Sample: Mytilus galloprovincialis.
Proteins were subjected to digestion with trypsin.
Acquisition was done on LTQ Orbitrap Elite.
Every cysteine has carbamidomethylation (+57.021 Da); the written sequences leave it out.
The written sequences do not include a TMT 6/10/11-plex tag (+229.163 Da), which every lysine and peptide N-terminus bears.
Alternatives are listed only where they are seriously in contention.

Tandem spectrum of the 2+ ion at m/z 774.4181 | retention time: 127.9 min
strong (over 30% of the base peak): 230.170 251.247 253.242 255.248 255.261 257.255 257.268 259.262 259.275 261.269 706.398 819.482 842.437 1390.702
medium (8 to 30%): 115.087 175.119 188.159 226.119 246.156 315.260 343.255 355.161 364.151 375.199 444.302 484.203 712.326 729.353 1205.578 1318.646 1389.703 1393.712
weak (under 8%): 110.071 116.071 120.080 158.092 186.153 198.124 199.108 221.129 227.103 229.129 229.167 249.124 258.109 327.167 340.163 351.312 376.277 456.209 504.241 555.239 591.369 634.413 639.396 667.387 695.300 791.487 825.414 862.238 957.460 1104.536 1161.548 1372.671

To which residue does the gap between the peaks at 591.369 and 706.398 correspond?
Peak-to-peak difference 115.029; matches aspartate (D), residue mass 115.027.

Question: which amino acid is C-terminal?
R (arginine).

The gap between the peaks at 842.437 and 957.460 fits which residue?
The gap comes to 115.023. The residue that fits is aspartate (D), residue mass 115.027.

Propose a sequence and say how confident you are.
ITFDLPQEEAR [99%]

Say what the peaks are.
cleaved tag at 230.170, b4 at 706.398, y7 at 842.437, b5 at 819.482, y2 at 246.156, y6 at 729.353, y1 at 175.119, y10 at 1205.578, a1 at 315.260, int PQE at 355.161, y6-17 at 712.326, b1 at 343.255, int TFD at 364.151, y3 at 375.199, int PQEE at 484.203, b2 at 444.302, y2-17 at 229.129, y1-17 at 158.092, y9 at 1104.536, b3 at 591.369, int PQEEA at 555.239, y8 at 957.460, imm. F at 120.080, y7-17 at 825.414, a5 at 791.487, y4 at 504.241

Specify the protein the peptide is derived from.
Solute carrier family 4 (Sodium borate transporter), member 11 (MGAL_10B081060, A0A8B6GNB0), residues 4 to 14.